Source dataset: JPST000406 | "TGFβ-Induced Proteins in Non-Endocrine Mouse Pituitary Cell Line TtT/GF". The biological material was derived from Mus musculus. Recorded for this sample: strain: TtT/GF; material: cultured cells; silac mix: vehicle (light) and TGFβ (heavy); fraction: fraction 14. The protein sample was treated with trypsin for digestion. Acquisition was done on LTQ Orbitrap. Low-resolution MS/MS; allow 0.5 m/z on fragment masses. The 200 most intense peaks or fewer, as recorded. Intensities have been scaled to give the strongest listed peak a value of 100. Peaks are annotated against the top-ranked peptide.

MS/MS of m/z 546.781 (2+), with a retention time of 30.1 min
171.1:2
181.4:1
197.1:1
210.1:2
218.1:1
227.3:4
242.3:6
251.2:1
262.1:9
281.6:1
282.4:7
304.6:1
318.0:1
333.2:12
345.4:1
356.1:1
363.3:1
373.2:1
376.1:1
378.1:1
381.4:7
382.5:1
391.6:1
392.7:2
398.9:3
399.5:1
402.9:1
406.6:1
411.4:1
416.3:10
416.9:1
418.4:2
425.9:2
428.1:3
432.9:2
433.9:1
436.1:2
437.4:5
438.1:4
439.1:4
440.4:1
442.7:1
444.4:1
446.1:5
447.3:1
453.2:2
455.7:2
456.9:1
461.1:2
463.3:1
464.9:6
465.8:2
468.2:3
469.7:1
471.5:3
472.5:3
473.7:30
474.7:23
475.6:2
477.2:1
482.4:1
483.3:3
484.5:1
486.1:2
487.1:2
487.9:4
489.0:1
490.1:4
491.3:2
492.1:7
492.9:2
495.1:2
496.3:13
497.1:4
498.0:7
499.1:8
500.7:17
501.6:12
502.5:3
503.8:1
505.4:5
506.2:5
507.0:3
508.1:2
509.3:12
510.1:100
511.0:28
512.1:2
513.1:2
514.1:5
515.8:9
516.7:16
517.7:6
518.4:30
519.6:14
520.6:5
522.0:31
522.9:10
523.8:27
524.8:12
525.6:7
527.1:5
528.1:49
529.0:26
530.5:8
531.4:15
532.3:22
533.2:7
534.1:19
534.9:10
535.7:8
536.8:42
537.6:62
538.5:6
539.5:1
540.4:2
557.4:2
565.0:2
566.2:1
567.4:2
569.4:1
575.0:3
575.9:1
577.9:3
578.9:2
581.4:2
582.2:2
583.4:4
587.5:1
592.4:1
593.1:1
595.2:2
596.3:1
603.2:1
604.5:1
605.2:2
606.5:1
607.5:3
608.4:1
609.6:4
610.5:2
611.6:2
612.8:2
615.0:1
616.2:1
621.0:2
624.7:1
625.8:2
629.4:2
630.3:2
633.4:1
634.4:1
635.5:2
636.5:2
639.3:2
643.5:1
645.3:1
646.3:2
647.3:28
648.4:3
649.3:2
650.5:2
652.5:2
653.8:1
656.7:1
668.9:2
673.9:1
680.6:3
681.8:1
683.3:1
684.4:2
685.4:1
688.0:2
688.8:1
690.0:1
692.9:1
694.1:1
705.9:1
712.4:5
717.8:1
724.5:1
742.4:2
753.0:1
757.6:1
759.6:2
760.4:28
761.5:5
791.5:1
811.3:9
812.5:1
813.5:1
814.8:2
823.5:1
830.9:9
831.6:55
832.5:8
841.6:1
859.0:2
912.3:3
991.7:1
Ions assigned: b2 262.1, b3 333.2, y7++ 416.3, b4 446.1, b4 iso1 447.3, y8++ 496.3, y4 518.4, precursor-H2O++ 537.6, y5-H2O 629.4, y5 647.3, y5 iso1 648.4, a6 684.4, b6 712.4, y6 760.4, y6 iso1 761.5, b7 811.3, b7 iso1 812.5, y7 831.6, y7 iso1 832.5
Assignment: TC[+57.0215]ALEHVTR[+6.0201] 99%
Mods: carbamidomethylation on C2 and a heavy SILAC label on R9 | Chemical formula: C38[13C]6H75N15O15S | Theoretical neutral mass: 1091.5489 Da | Share of listed intensity explained: 24% | Bonds covered: 7 of 8 | Protein: Pleckstrin homology domain-containing family O member 2 (Plekho2, Q8K124) | Position in protein: 135-143 | Species: Mus musculus | Residues whose order the peaks leave open: T8-R9